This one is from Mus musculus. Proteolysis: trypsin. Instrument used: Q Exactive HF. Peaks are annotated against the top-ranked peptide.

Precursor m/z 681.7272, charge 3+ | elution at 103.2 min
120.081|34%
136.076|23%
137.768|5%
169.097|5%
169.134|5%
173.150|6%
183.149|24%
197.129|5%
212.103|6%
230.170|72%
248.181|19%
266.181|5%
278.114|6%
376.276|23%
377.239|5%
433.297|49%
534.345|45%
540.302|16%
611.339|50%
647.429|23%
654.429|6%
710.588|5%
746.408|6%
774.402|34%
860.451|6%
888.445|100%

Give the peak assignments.
376.276 -> y1 +K[TMT6plex], 433.297 -> y2 +G, 534.345 -> y3 +T, 647.429 -> y4 +L, 377.239 -> b1 +[TMT6plex]-F, 540.302 -> b2 +Y, 611.339 -> b3 +A, 774.402 -> b4 +Y, 888.445 -> b5 +N, 746.408 -> a4, 860.451 -> a5, 212.103 -> int. NP, 278.114 -> int. YN, 120.081 -> Imm-F, 136.076 -> Imm-Y, 230.170 -> tag ion

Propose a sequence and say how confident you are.
[TMT6plex]-FYAYNPLAGGLLTGK[TMT6plex] (0.99)